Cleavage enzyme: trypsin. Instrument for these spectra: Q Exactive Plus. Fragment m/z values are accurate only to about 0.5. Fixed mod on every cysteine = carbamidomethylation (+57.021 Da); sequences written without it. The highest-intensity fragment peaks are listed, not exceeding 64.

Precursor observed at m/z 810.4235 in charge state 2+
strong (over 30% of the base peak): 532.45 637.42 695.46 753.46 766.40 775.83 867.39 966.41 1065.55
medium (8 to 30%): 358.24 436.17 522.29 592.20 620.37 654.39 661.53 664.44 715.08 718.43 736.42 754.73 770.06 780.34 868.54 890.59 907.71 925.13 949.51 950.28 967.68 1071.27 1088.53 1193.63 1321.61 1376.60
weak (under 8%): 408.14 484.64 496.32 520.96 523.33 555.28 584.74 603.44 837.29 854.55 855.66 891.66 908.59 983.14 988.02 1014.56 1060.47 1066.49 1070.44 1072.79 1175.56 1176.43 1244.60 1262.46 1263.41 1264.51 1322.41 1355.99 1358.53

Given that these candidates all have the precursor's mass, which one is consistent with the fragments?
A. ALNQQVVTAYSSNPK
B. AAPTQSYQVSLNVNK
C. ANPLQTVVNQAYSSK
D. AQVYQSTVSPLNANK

Candidate A, ALNQQVVTAYSSNPK. The number of matched b and y ions is 20 for A, 1 for B, 3 for C and 2 for D.

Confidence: 99%
Ions assigned:
* 358.24 = y_3
* 532.45 = y_5
* 555.28 = b_5
* 637.42 = b_6-NH3
* 654.39 = b_6
* 661.53 = y_12^2
* 695.46 = y_6
* 718.43 = y_13^2
* 736.42 = b_7-NH3
* 753.46 = b_7
* 766.40 = y_7
* 854.55 = b_8
* 855.66 = b_8 iso1
* 867.39 = y_8
* 868.54 = y_8 iso1
* 949.51 = y_9-NH3
* 966.41 = y_9
* 1065.55 = y_10
* 1066.49 = y_10 iso1
* 1088.53 = b_10
* 1193.63 = y_11
* 1244.60 = b_12-H2O
* 1321.61 = y_12
* 1376.60 = b_13